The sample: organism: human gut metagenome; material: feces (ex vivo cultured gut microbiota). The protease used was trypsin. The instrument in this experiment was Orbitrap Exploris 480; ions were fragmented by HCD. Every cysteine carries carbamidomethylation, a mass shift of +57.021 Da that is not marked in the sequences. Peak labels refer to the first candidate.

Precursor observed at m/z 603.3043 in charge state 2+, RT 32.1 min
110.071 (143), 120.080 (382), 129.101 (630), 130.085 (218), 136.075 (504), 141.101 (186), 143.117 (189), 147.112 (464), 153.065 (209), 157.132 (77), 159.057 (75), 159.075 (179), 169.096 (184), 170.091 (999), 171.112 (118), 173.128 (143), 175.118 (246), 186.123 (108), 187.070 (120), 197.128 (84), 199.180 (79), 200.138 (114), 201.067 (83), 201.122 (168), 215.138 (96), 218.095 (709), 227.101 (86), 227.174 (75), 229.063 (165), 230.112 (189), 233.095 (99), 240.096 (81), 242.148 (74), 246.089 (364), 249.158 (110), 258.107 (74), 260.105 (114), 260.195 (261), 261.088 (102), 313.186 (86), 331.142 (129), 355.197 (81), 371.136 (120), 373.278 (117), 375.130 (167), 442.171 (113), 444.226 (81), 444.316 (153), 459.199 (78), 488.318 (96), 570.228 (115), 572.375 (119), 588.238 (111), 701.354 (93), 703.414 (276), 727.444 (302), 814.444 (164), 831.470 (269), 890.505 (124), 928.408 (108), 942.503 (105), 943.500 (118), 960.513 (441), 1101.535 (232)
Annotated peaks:
* 147.112 = y1
* 260.195 = y2
* 373.278 = y3
* 444.316 = y4
* 572.375 = y5
* 703.414 = y6
* 831.470 = y7
* 960.513 = y8
* 246.089 = b2
* 375.130 = b3
* 129.101 = y1-H2O
* 130.085 = y1-NH3
* 814.444 = y7-NH3
* 942.503 = y8-H2O
* 229.063 = b2-NH3
* 218.095 = a2
* 313.186 = int QAI
* 331.142 = int MQA
* 444.226 = int MQAI
* 459.199 = int QMQA
* 943.500 = y8-H2O 13C
Proposed sequence: NMEQMQAIIK - 99%
PTMs: none
Error: -0.3 ppm
Matched intensity: 42%
Bond coverage: 8 of 9
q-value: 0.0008